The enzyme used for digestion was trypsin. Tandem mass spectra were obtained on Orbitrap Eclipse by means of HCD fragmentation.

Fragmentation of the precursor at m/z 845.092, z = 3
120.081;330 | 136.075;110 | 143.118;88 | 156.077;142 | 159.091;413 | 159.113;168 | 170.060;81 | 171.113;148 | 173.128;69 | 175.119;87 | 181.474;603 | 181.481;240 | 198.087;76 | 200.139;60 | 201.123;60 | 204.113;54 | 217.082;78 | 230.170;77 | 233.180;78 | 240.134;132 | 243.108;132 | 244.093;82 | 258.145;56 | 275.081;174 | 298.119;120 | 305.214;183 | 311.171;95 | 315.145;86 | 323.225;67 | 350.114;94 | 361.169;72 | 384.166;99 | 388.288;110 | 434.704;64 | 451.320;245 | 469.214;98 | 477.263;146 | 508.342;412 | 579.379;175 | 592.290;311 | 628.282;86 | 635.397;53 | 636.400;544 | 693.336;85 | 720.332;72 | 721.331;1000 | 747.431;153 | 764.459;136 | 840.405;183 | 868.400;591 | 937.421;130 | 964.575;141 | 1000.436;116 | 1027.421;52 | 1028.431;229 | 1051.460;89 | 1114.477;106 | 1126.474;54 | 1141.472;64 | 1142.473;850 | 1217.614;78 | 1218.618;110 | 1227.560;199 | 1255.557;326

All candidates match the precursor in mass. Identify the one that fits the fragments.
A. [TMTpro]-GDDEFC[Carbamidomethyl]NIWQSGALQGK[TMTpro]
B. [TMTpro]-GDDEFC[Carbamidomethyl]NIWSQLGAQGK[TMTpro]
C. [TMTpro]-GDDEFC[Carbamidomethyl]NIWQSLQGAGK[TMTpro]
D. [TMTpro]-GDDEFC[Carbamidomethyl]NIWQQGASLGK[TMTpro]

C, that is, [TMTpro]-GDDEFC[Carbamidomethyl]NIWQSLQGAGK[TMTpro].

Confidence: almost certain, 99%
Peak annotations: {"120.081": "imm. F", "159.091": "imm. W", "173.128": "int(SL-CO)", "201.123": "int(SL)", "275.081": "int(C[Carbamidomethyl]N)", "305.214": "cleaved tag", "315.145": "int(WQ)", "451.320": "y1", "477.263": "b2", "508.342": "y2", "579.379": "y3", "592.290": "b3", "636.400": "y4", "693.336": "a4", "721.331": "b4", "747.431": "y5-NH3", "764.459": "y5", "840.405": "a5", "868.400": "b5", "964.575": "y7", "1000.436": "a6", "1028.431": "b6", "1114.477": "a7", "1142.473": "b7", "1227.560": "a8", "1255.557": "b8"}